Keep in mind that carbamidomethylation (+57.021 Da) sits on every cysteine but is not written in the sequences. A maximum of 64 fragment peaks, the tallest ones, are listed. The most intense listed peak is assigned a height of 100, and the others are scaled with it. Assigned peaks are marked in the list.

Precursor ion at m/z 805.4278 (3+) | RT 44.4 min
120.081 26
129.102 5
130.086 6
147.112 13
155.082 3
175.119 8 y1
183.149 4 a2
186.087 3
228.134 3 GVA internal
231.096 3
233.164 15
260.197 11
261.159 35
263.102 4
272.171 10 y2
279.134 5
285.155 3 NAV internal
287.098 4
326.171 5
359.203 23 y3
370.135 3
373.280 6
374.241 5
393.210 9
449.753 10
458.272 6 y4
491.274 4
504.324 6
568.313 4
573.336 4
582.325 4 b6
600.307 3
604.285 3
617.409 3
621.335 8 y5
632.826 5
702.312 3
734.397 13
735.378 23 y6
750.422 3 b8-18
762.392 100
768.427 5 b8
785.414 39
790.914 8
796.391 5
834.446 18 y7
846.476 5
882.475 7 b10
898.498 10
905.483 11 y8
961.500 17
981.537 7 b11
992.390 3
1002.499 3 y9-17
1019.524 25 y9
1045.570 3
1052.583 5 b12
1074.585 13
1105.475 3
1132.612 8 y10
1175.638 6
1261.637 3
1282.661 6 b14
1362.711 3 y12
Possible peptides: {"PLGSLNSVGGVATEINAVNYVSPR": "very strong"}
PTMs: none
Molecular formula: C105H172N30O35
Calculated monoisotopic mass: 2413.2601 Da
Explained intensity: 31%
Bonds covered: 15 of 23
Source protein: Photosystem II CP43 reaction center protein (psbC, P56778)
Precursor neutral mass: 2413.262 Da

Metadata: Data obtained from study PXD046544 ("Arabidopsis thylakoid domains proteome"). The sample derives from Arabidopsis thaliana. The study maps the protein composition of thylakoid membrane domains (grana, grana margins or connecting domain, curvature, stroma lamellae) in Arabidopsis. Thylakoids were fractionated by digitonin solubilisation and differential centrifugation, and fractions were analysed by shotgun proteomics. The two runs here are a grana and a stroma lamellae fraction. Conditions of this sample: strain: Col-0; genotype: wild type; material: thylakoid grana fraction. Proteolytic enzyme: trypsin. Instrument used: Q Exactive. Fragmentation used: HCD.